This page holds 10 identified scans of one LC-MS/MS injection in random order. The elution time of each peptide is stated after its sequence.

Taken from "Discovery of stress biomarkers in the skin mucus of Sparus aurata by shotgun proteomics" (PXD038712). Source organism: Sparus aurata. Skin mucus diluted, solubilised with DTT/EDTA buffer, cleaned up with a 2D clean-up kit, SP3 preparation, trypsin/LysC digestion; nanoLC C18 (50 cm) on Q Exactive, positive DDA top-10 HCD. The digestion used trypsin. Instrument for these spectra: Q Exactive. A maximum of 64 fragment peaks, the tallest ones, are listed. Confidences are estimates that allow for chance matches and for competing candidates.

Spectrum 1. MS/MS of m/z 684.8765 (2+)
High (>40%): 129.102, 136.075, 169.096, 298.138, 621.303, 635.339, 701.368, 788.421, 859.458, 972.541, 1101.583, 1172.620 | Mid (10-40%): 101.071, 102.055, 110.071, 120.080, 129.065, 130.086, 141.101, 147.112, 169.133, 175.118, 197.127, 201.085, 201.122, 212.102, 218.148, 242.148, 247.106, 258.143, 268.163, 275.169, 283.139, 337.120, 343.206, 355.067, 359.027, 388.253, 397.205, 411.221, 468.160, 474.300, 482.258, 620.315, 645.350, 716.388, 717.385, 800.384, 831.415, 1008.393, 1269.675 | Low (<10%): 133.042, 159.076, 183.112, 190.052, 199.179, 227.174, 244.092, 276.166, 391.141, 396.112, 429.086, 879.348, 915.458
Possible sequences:
#1 VPAELAANEVVTR: 0.99
Assignments:
| m/z | ion |
|---|---|
| 102.055 | immonium E |
| 169.133 | a2 |
| 175.118 | y1 |
| 197.127 | b2 |
| 268.163 | b3 |
| 276.166 | y2 |
| 298.138 | PAE internal |
| 397.205 | b4 |
| 411.221 | PAEL internal |
| 474.300 | y4 |
| 482.258 | PAELA internal |
| 635.339 | y12²⁺ |
| 717.385 | y6 |
| 788.421 | y7 |
| 859.458 | y8 |
| 972.541 | y9 |
| 1101.583 | y10 |
| 1172.620 | y11 |
| 1269.675 | y12 |
Recorded at 63.8 min

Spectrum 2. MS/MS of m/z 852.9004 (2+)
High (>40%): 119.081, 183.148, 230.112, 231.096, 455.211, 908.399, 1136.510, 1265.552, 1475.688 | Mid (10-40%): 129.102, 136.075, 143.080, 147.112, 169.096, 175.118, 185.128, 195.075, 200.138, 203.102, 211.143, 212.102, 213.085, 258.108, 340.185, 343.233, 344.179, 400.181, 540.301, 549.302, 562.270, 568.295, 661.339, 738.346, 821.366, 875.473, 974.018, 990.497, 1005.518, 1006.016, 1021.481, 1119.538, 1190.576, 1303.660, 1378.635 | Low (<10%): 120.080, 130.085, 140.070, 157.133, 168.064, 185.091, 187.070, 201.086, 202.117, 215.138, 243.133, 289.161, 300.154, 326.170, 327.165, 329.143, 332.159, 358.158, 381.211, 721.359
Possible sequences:
#1 TQPLEDISC[Carbamidomethyl]VSWNR: 0.99
Assignments:
| m/z | ion |
|---|---|
| 175.118 | y1 |
| 183.148 | PL-CO internal |
| 202.117 | a2 |
| 211.143 | PL internal |
| 212.102 | b2-H2O |
| 213.085 | b2-NH3 |
| 215.138 | LE-CO internal |
| 230.112 | b2 |
| 243.133 | LE internal |
| 289.161 | y2 |
| 327.165 | b3 |
| 340.185 | PLE internal |
| 358.158 | LED internal |
| 455.211 | PLED internal |
| 562.270 | y4 |
| 568.295 | PLEDI internal |
| 661.339 | y5 |
| 738.346 | y12²⁺ |
| 821.366 | y6 |
| 908.399 | y7 |
| 1021.481 | y8 |
| 1136.510 | y9 |
| 1265.552 | y10 |
| 1378.635 | y11 |
| 1475.688 | y12 |
Apparently also in the isolation window: AAAGELAEDSGLC[Carbamidomethyl]VLAR (2+), giving b2 143.080, b5 400.181, y8 875.473, y9 990.497, y10 1119.538, y11 1190.576, y12 1303.660
Recorded at 102.6 min

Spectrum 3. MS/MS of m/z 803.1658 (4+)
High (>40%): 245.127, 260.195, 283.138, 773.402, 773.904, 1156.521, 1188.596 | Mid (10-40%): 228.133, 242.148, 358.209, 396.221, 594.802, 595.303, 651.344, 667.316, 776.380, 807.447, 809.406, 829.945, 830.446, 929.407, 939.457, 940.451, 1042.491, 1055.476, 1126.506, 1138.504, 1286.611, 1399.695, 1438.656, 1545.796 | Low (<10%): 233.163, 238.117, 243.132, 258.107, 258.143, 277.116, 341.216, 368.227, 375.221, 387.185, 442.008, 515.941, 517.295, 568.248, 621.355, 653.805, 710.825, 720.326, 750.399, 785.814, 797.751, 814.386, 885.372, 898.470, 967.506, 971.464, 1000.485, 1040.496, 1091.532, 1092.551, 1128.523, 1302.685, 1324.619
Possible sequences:
#1 GLTDLTHAMDTPANIIPFLPGHFEVFDLK: 0.99
Assignments:
| m/z | ion |
|---|---|
| 228.133 | NI internal |
| 245.127 | PF internal |
| 260.195 | y2 |
| 277.116 | FE internal |
| 283.138 | PAN internal |
| 341.216 | NII internal |
| 358.209 | IPF internal |
| 375.221 | y3 |
| 387.185 | b4 |
| 396.221 | PANI internal |
| 515.941 | y13³⁺ |
| 568.248 | PGHFE internal |
| 594.802 | y10²⁺ |
| 595.303 | y10²⁺+i |
| 621.355 | y5 |
| 651.344 | y11²⁺ |
| 653.805 | b13-H2O²⁺ |
| 667.316 | PGHFEV internal |
| 710.825 | b14-H2O²⁺ |
| 750.399 | y6 |
| 773.402 | y13²⁺ |
| 773.904 | y13²⁺+i |
| 776.380 | b15²⁺ |
| 809.406 | b8 |
| 829.945 | y14²⁺ |
| 830.446 | y14²⁺+i |
| 940.451 | b9 |
| 1055.476 | b10 |
| 1128.523 | a11 |
| 1138.504 | b11-H2O |
| 1156.521 | b11 |
| 1188.596 | y10 |
| 1286.611 | b24-NH3²⁺ |
| 1324.619 | b13 |
| 1438.656 | b14 |
| 1545.796 | y13 |
Recorded at 150.8 min

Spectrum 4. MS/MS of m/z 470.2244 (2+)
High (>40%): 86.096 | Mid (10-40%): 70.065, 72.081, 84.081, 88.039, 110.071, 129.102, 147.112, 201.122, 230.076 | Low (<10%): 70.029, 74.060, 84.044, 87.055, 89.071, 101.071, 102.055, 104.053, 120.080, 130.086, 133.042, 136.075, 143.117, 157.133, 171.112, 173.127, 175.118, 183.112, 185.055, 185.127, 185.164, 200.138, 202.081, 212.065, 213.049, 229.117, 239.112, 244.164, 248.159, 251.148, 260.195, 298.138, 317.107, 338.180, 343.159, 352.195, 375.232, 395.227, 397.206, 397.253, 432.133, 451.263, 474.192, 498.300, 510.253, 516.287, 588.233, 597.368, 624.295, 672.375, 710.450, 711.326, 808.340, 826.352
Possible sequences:
#1 LDSNDFTK: 0.99
Assignments:
| m/z | ion |
|---|---|
| 74.060 | immonium T |
| 84.081 | immonium K-NH3 |
| 86.096 | immonium L/I |
| 87.055 | immonium N |
| 88.039 | immonium D |
| 120.080 | immonium F |
| 129.102 | y1-H2O |
| 130.086 | y1-NH3 |
| 147.112 | y1 |
| 201.122 | a2 |
| 202.081 | SN internal |
| 229.117 | b2 |
| 230.076 | ND internal |
| 248.159 | y2 |
| 298.138 | b3-H2O |
| 317.107 | DSN internal |
| 395.227 | y3 |
| 432.133 | DSND internal |
| 510.253 | y4 |
| 624.295 | y5 |
| 711.326 | y6 |
| 808.340 | y7-H2O |
| 826.352 | y7 |
Recorded at 33.6 min

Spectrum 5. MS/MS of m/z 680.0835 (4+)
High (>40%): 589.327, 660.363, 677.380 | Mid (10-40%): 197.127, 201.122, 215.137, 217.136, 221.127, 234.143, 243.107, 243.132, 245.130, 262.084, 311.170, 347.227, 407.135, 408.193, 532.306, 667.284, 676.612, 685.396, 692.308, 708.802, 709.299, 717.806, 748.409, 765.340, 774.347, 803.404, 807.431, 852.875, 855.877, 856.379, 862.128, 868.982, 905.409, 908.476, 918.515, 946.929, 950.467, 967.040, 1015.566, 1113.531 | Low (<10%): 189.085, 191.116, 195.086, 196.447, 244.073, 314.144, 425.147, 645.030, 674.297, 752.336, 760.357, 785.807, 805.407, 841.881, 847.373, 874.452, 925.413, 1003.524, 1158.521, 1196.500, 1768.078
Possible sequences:
#1 C[Carbamidomethyl]TYKPTMEGQHTIYVTFAGGQISK: 0.99
Assignments:
| m/z | ion |
|---|---|
| 197.127 | TI-H2O internal |
| 201.122 | VT internal |
| 215.137 | TI internal |
| 234.143 | y2 |
| 243.107 | GGQ internal |
| 244.073 | b2-H2O |
| 262.084 | b2 |
| 314.144 | AGGQ internal |
| 347.227 | y3 |
| 407.135 | b3-H2O |
| 425.147 | b3 |
| 532.306 | y5 |
| 589.327 | y6 |
| 660.363 | y7 |
| 667.284 | b11²⁺ |
| 708.802 | b12-H2O²⁺ |
| 709.299 | b12-NH3²⁺ |
| 717.806 | b12²⁺ |
| 765.340 | b13-H2O²⁺ |
| 774.347 | b13²⁺ |
| 807.431 | y8 |
| 847.373 | b14-NH3²⁺ |
| 855.877 | b14²⁺ |
| 856.379 | b14²⁺+i |
| 905.409 | b15²⁺ |
| 908.476 | y9 |
| 946.929 | b16-H2O²⁺ |
| 1196.500 | b10 |
Recorded at 106.4 min

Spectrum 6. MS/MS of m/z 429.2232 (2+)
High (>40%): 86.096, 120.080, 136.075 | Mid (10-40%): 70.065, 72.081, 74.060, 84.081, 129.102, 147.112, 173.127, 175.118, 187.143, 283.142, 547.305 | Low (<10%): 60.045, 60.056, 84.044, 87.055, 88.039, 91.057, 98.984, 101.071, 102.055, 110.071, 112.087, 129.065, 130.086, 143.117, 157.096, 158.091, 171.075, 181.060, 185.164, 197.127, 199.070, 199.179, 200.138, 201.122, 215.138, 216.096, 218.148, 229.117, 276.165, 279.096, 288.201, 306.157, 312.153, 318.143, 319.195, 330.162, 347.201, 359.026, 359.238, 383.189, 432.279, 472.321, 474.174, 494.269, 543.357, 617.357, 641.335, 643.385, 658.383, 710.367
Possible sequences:
#1 FYDLTAK: 0.99
Assignments:
| m/z | ion |
|---|---|
| 74.060 | immonium T |
| 84.081 | immonium K-NH3 |
| 86.096 | immonium L/I |
| 88.039 | immonium D |
| 120.080 | immonium F |
| 129.102 | y1-H2O |
| 130.086 | y1-NH3 |
| 136.075 | immonium Y |
| 147.112 | y1 |
| 187.143 | LT-CO internal |
| 197.127 | LT-H2O internal |
| 200.138 | y2-H2O |
| 201.122 | y2-NH3 |
| 215.138 | LT internal |
| 218.148 | y2 |
| 229.117 | DL internal |
| 279.096 | YD internal |
| 283.142 | a2 |
| 312.153 | DLT-H2O internal |
| 319.195 | y3 |
| 330.162 | DLT internal |
| 432.279 | y4 |
| 547.305 | y5 |
| 710.367 | y6 |
Recorded at 53.1 min

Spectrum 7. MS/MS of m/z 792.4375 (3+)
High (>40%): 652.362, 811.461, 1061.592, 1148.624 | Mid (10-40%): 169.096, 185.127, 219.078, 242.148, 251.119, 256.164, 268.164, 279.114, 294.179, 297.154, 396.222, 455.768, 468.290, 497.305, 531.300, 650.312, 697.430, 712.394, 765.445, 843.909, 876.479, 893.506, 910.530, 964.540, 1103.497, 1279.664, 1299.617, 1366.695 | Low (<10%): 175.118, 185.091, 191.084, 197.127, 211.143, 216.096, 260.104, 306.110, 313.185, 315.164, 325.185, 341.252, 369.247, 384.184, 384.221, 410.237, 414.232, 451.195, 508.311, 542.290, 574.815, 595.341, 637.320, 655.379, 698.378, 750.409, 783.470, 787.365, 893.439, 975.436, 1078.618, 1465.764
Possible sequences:
#1 IAALQSAGVVVSMSPAQLGSTIFK: 0.99
Assignments:
| m/z | ion |
|---|---|
| 169.096 | PA internal |
| 185.091 | SP internal |
| 185.127 | b2 |
| 191.084 | SM-CO internal |
| 216.096 | QS internal |
| 219.078 | SM internal |
| 242.148 | LQ internal |
| 256.164 | b3 |
| 294.179 | y2 |
| 297.154 | PAQ internal |
| 306.110 | SMS internal |
| 313.185 | ALQ internal |
| 315.164 | SAGV internal |
| 341.252 | a4 |
| 369.247 | b4 |
| 384.184 | SPAQ internal |
| 384.221 | AALQ internal |
| 410.237 | PAQL internal |
| 497.305 | b5 |
| 508.311 | y4 |
| 531.300 | y10²⁺ |
| 574.815 | y11²⁺ |
| 595.341 | y5 |
| 652.362 | y6 |
| 655.379 | b7 |
| 712.394 | b8 |
| 765.445 | y7 |
| 783.470 | a9 |
| 811.461 | b9 |
| 876.479 | y8-NH3 |
| 893.506 | y8 |
| 910.530 | b10 |
| 964.540 | y9 |
| 1061.592 | y10 |
| 1078.618 | b12-H2O |
| 1148.624 | y11 |
| 1279.664 | y12 |
| 1366.695 | y13 |
| 1465.764 | y14 |
Recorded at 144.6 min

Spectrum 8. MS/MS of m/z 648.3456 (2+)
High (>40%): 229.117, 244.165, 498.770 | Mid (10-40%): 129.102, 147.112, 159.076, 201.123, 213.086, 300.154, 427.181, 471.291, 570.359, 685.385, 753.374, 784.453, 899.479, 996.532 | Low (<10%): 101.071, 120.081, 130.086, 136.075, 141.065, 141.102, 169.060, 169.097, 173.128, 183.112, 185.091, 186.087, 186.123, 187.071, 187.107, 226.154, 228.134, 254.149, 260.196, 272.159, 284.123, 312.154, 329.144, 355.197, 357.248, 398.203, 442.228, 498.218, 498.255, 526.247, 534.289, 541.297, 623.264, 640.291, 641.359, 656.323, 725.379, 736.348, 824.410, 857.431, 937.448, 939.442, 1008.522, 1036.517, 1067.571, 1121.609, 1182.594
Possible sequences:
#1 IDAPDVDVNLPK: 0.99
Assignments:
| m/z | ion |
|---|---|
| 129.102 | y1-H2O |
| 130.086 | y1-NH3 |
| 141.102 | AP-CO internal |
| 147.112 | y1 |
| 159.076 | DA-CO internal |
| 169.097 | AP internal |
| 185.091 | PD-CO internal |
| 187.071 | DA internal |
| 201.123 | a2 |
| 213.086 | PD internal |
| 226.154 | y2-H2O |
| 228.134 | NL internal |
| 229.117 | b2 |
| 244.165 | y2 |
| 272.159 | a3 |
| 284.123 | DAP internal |
| 300.154 | b3 |
| 312.154 | PDV internal |
| 329.144 | DVN internal |
| 357.248 | y3 |
| 427.181 | PDVD internal |
| 442.228 | DVNL internal |
| 471.291 | y4 |
| 498.770 | y9²⁺ |
| 526.247 | PDVDV internal |
| 534.289 | y10²⁺ |
| 570.359 | y5 |
| 640.291 | PDVDVN internal |
| 685.385 | y6 |
| 784.453 | y7 |
| 899.479 | y8 |
| 939.442 | b9 |
| 996.532 | y9 |
| 1067.571 | y10 |
| 1182.594 | y11 |
Recorded at 86.6 min

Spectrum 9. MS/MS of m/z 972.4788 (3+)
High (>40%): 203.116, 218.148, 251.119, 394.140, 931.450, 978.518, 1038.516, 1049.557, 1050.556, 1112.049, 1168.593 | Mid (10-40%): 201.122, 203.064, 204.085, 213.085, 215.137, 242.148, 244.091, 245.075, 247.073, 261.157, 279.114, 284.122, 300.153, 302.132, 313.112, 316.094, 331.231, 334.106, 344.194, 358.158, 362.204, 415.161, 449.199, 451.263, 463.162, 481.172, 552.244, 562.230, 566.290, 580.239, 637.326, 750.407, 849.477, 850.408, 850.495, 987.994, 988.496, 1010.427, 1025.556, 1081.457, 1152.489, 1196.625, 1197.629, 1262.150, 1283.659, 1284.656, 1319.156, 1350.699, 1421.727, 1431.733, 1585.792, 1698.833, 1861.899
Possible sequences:
#1 FMDSVIFTLYNYASNQREEYLLAK: 0.99
Assignments:
| m/z | ion |
|---|---|
| 201.122 | y2-NH3 |
| 203.064 | DS internal |
| 215.137 | TL internal |
| 218.148 | y2 |
| 247.073 | MD internal |
| 251.119 | a2 |
| 261.157 | IF internal |
| 279.114 | b2 |
| 284.122 | DSV-H2O internal |
| 302.132 | DSV internal |
| 316.094 | MDS-H2O internal |
| 331.231 | y3 |
| 334.106 | MDS internal |
| 344.194 | IFT-H2O internal |
| 362.204 | IFT internal |
| 394.140 | b3 |
| 463.162 | b4-H2O |
| 481.172 | b4 |
| 552.244 | a5 |
| 562.230 | b5-H2O |
| 580.239 | b5 |
| 931.450 | y15²⁺ |
| 987.994 | y16²⁺ |
| 988.496 | y16²⁺+i |
| 1038.516 | y17²⁺ |
| 1112.049 | y18²⁺ |
| 1168.593 | y19²⁺ |
| 1319.156 | y22²⁺ |
| 1350.699 | y11 |
| 1421.727 | y12 |
| 1698.833 | y14 |
| 1861.899 | y15 |
Recorded at 148.3 min

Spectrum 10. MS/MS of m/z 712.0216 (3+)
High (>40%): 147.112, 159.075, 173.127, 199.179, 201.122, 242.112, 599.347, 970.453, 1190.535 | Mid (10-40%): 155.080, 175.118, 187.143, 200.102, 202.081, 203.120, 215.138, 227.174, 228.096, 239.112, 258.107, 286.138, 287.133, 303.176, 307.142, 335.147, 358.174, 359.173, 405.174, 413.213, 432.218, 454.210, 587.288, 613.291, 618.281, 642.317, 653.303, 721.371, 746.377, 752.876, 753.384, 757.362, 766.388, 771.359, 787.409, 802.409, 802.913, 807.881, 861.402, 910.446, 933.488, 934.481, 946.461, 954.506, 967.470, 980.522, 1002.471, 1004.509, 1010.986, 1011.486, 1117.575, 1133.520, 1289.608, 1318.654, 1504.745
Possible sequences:
#1 ISNSEVSVSNHTILAQFC[Carbamidomethyl]K: 0.99
Assignments:
| m/z | ion |
|---|---|
| 147.112 | y1 |
| 173.127 | a2 |
| 201.122 | b2 |
| 307.142 | y2 |
| 454.210 | y3 |
| 653.303 | y5 |
| 752.876 | y13²⁺ |
| 753.384 | y13²⁺+i |
| 766.388 | y6 |
| 802.409 | y14²⁺ |
| 802.913 | y14²⁺+i |
| 910.446 | y16²⁺ |
| 967.470 | y17²⁺ |
| 980.522 | y8 |
| 1002.471 | y18-NH3²⁺ |
| 1010.986 | y18²⁺ |
| 1011.486 | y18²⁺+i |
| 1117.575 | y9 |
| 1318.654 | y11 |
| 1504.745 | y13 |
Apparently also in the isolation window: SAQAIEDMVGYAQETQHEK (3+), giving b2 159.075, b3 287.133, y3 413.213, y5 642.317, y6 771.359, y8 970.453, y9 1133.520, y10 1190.535, y11 1289.608
Recorded at 92.3 min